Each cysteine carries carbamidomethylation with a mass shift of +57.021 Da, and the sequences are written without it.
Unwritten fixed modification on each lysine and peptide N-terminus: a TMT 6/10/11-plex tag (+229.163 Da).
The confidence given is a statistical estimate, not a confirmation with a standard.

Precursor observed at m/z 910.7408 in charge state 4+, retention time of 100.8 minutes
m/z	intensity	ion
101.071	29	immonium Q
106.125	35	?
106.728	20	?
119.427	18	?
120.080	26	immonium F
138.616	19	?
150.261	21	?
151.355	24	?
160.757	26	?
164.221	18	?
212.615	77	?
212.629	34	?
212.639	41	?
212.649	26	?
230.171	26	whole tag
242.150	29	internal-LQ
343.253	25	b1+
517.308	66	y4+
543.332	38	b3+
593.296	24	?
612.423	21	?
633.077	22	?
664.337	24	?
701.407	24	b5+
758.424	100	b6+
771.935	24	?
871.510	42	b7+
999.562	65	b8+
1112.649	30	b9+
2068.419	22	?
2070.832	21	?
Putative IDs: {"LAEGTGLQIPPAAQQALQMSGSLAFGAVADLQTR": 0.60}
Measured neutral mass: 3638.934 Da

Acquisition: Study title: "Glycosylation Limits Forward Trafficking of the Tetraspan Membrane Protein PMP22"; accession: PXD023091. The biological material was derived from Homo sapiens. The study asks how N-glycosylation and ER quality control factors limit plasma membrane trafficking of PMP22 and its Charcot-Marie-Tooth disease variants. Myc-tagged wild type, glycosylation-deficient N41Q and unstable L16P PMP22 were expressed in HEK293 cells and co-immunoprecipitated with anti-myc beads; interacting proteins were quantified by TMT 6-plex against mock (untagged) controls. Sample details: strain: HEK293; material: cell lysate; treatment: anti-myc co-immunoprecipitation (PMP22 bait); extract: anti-myc immunoprecipitate; method: TMT 6-plex, MudPIT LC-MS/MS. Digestion of the proteins employed trypsin. Spectra were acquired by HCD fragmentation.